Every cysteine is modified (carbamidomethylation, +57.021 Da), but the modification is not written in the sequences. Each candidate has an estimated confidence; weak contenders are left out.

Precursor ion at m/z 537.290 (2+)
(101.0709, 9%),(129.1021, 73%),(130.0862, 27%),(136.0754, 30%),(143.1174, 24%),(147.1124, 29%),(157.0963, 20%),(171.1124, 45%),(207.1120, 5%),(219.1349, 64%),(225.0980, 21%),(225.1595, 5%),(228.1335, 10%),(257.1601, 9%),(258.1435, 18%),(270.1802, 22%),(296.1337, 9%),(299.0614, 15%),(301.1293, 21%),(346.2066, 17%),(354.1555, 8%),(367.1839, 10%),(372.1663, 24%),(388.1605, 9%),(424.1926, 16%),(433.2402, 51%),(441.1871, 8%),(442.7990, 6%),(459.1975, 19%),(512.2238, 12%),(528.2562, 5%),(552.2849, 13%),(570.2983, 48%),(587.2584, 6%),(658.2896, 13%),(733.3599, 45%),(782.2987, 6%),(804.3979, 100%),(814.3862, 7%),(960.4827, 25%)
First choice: LGVAYHSAQK
Confidence: very strong
Modified residues: none
Calculated monoisotopic mass: 1072.5665 Da
Intensity explained: 82%
Bond coverage: 8 of 9
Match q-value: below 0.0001
From protein: NAD-dependent epimerase/dehydratase domain-containing protein (HMPREF9195_00877, A0AA87NRU9)
Protein positions: 315-324
Measured neutral mass: 1072.565 Da
Fragment matches: imm(Q) = 101.0709; y1-18 = 129.1021; y1-17 = 130.0862; imm(Y) = 136.0754; a2 = 143.1174; y1 = 147.1124; int. GV = 157.0963; b2 = 171.1124; int. HS = 225.0980; int. GVA = 228.1335; y2-18 = 257.1601; y2-17 = 258.1435; b3 = 270.1802; int. HSA = 296.1337; int. YH = 301.1293; y3 = 346.2066; y6^2 = 367.1839; int. AYH = 372.1663; int. YHS = 388.1605; int. HSAQ = 424.1926; y4 = 433.2402; int. AYHS = 459.1975; y5-18 = 552.2849; y5 = 570.2983; y6 = 733.3599; y7 = 804.3979; y9 = 960.4827

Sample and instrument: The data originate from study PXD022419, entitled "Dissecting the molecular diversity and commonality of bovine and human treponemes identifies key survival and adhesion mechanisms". Sample details: material: cell pellet. Enzyme: trypsin. Spectrometer: Q Exactive.